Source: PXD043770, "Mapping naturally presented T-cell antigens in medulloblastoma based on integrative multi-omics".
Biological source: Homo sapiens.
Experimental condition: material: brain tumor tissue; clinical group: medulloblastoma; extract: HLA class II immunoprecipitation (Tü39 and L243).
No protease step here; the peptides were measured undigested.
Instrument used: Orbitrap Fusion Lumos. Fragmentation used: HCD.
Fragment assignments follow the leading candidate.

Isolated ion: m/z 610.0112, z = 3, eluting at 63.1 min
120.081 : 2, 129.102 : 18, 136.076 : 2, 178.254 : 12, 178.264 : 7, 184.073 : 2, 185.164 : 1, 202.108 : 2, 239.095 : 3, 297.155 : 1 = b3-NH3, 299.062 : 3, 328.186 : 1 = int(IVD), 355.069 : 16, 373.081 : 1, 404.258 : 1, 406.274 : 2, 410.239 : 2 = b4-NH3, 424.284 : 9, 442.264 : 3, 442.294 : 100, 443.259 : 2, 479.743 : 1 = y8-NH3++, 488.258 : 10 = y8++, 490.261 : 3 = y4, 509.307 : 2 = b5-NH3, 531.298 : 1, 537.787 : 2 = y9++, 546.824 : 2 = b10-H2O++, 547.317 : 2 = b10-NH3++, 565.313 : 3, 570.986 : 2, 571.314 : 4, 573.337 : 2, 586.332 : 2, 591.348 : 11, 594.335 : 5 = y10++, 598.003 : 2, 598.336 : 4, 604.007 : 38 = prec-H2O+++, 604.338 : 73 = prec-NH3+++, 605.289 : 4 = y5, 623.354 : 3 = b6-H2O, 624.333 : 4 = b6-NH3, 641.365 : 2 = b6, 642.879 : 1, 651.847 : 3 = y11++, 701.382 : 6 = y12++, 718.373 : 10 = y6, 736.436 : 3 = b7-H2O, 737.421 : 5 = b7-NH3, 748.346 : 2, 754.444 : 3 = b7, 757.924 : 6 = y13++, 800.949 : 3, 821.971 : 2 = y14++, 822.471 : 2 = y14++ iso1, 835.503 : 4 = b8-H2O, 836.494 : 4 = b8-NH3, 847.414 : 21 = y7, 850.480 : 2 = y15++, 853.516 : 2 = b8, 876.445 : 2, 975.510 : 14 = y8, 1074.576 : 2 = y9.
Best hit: QGKIVDLVKELDRDTV
Chance of being right: 99%
Also possible: none close
Modifications: none
Molecular formula: C79H138N22O27
Error: +0.9 ppm
Intensity explained: 52%
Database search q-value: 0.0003
Source protein: Alpha-1-antitrypsin (SERPINA1, P01009)
Order taken from the database: R13-V16